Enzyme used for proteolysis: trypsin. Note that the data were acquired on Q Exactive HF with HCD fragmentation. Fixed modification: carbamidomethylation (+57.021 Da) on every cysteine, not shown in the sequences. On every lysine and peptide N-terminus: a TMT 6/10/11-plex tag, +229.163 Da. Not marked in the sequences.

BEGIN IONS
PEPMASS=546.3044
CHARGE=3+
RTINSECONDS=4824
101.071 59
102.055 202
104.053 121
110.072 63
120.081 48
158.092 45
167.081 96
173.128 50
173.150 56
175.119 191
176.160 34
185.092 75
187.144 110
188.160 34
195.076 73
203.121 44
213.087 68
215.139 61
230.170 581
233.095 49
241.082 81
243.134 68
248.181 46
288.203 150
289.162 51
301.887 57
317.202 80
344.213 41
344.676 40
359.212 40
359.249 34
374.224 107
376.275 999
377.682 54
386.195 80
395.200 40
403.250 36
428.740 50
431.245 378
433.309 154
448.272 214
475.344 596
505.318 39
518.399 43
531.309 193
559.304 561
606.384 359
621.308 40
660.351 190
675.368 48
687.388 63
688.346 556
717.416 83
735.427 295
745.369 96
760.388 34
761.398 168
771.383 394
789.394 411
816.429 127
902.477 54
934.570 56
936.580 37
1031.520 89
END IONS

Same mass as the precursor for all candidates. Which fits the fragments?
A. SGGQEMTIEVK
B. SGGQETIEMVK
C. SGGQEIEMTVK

B (SGGQETIEMVK). Compare the matched b and y ions: 7 for A, 12 for B and 7 for C.

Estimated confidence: confident, 99%
Assigned peaks:
101.071,imm(Q)
102.055,imm(E)
104.053,imm(M)
187.144,int(TI-CO)
215.139,int(TI)
230.170,intact tag
243.134,int(IE)
317.202,b1
359.212,y4-H2O(2+)
359.249,y1-NH3
374.224,b2
376.275,y1
403.250,a3
431.245,b3
475.344,y2
531.309,a4
559.304,b4
606.384,y3
660.351,a5
688.346,b5
717.416,y4-H2O
735.427,y4
761.398,a6
771.383,b6-H2O
789.394,b6
902.477,b7
1031.520,b8